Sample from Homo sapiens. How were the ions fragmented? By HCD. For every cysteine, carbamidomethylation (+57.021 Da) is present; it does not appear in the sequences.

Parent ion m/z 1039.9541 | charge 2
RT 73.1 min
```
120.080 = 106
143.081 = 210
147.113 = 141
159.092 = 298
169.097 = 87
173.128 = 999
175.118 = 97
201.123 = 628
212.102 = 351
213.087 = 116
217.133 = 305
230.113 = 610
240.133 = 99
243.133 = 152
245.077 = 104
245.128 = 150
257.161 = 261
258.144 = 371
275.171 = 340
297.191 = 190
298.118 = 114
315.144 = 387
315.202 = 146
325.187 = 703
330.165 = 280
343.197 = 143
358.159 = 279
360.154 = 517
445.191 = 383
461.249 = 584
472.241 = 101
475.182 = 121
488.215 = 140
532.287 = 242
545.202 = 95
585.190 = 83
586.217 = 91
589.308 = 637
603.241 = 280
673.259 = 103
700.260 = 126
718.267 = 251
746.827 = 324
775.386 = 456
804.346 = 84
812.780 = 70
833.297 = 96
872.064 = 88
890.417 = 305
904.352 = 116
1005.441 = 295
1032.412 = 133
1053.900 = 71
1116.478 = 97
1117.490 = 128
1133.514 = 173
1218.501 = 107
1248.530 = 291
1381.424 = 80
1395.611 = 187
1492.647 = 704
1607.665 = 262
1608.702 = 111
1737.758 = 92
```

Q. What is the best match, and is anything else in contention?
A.
- [Carbamyl]-VSIEDPFDQDDWGAWQK: 99%

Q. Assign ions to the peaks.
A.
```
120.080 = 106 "immonium F"
143.081 = 210 "b1+"
147.113 = 141 "y1+"
159.092 = 298 "immonium W"
169.097 = 87 "none"
173.128 = 999 "int(SI-CO)"
175.118 = 97 "none"
201.123 = 628 "int(SI)"
212.102 = 351 "b2-H2O+"
213.087 = 116 "int(DP)"
217.133 = 305 "int(PF-CO)"
230.113 = 610 "b2+"
240.133 = 99 "none"
243.133 = 152 "int(IE)"
245.077 = 104 "int(ED)"
245.128 = 150 "int(PF)"
257.161 = 261 "y2-H2O+"
258.144 = 371 "y2-NH3+"
275.171 = 340 "y2+"
297.191 = 190 "none"
298.118 = 114 "none"
315.144 = 387 "int(WQ)"
315.202 = 146 "a3+"
325.187 = 703 "b3-H2O+"
330.165 = 280 "int(SIE)"
343.197 = 143 "b3+"
358.159 = 279 "int(IED)"
360.154 = 517 "int(DPF)"
445.191 = 383 "int(SIED)"
461.249 = 584 "y3+"
472.241 = 101 "b4+"
475.182 = 121 "int(DPFD)"
488.215 = 140 "int(PFDQ)"
532.287 = 242 "y4+"
545.202 = 95 "int(QDDW)"
585.190 = 83 "none"
586.217 = 91 "none"
589.308 = 637 "y5+"
603.241 = 280 "int(PFDQD)"
673.259 = 103 "none"
700.260 = 126 "none"
718.267 = 251 "int(PFDQDD)"
746.827 = 324 "y12++"
775.386 = 456 "y6+"
804.346 = 84 "y13++"
812.780 = 70 "none"
833.297 = 96 "none"
872.064 = 88 "none"
890.417 = 305 "y7+"
904.352 = 116 "none"
1005.441 = 295 "y8+"
1032.412 = 133 "none"
1053.900 = 71 "none"
1116.478 = 97 "y9-NH3+"
1117.490 = 128 "y9-NH3+ isotope"
1133.514 = 173 "none"
1218.501 = 107 "none"
1248.530 = 291 "y10+"
1381.424 = 80 "none"
1395.611 = 187 "none"
1492.647 = 704 "y12+"
1607.665 = 262 "y13+"
1608.702 = 111 "none"
1737.758 = 92 "none"
```